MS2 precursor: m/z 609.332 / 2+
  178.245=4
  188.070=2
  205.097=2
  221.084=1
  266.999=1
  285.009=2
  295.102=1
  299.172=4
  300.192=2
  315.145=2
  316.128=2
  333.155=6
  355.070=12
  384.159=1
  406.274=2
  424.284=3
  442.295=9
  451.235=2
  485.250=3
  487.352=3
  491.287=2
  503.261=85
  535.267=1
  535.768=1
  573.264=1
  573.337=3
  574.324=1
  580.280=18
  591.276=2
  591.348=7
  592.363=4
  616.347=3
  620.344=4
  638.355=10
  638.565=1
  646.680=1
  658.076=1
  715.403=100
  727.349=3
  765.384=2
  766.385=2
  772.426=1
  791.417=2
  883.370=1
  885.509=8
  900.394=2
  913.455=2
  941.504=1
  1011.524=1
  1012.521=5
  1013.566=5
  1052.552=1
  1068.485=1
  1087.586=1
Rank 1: IYPDLLGLQW (99%)
Mods: none | Elemental formula: C60H88N12O15 | Calculated mass: 1216.6492 Da | Matched intensity: 64% | Bond coverage: 6 of 9 | Precursor neutral mass: 1216.649 Da
Peaks accounted for: 715.403 -> b6, 503.261 -> y4, 885.509 -> b8, 333.155 -> y2, 1013.566 -> b9, 299.172 -> int(GLQ), 616.347 -> y5, 485.250 -> y4-H2O, 315.145 -> y2-H2O, 316.128 -> y2-NH3, 205.097 -> y1, 772.426 -> b7, 941.504 -> y8

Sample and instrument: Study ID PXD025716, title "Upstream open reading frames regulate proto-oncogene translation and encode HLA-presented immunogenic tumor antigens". Sample source (organism): Homo sapiens. Sample conditions: material: CD34-enriched hematopoietic progenitor cells from mobilized blood; clinical group: benign (no hematological malignancy); extract: HLA class I peptides (W6/32 immunoaffinity); method: nano-LC-MS/MS, Orbitrap Fusion Lumos, CID, positive. No digest: the peptides were measured without adding a protease. Which fragmentation method? CID.